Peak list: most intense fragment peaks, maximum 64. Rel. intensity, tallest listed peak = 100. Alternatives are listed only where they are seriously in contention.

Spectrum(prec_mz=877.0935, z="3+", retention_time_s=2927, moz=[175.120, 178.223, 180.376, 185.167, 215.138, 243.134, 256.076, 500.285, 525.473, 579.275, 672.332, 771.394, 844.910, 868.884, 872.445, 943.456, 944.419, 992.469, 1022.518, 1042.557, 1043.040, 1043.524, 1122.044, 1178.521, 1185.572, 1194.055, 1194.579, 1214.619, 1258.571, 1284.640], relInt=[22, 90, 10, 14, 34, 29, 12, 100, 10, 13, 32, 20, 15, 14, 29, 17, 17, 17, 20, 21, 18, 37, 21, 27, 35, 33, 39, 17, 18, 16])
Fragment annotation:
y1 +R 175.12
y4 +PVE 500.29
y6 +GD 672.33
y7 +V 771.39
y8 +T 872.45
y10 +GL 1042.56
y12 +TA 1214.62
y18^2+ 992.47
y21^2+ +SAT 1122.04
y23^2+ +GS 1194.06
y24^2+ +E 1258.57
b2 +LE 243.13
y23-NH3^2+ 1185.57
a2 215.14
Rank 1: LEGSSATVQVYEETAGLTVGDPVER with a sodium ion in place of a proton (+21.982 Da); the site is not settled, probability 0.40

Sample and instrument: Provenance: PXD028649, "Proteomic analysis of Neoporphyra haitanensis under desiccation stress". The sample analysed here came from Pyropia haitanensis. Recorded for this sample: material: thalli; treatment: hydrated (control). Protein cleavage by trypsin. Instrument = Orbitrap Fusion Lumos; fragmentation = HCD.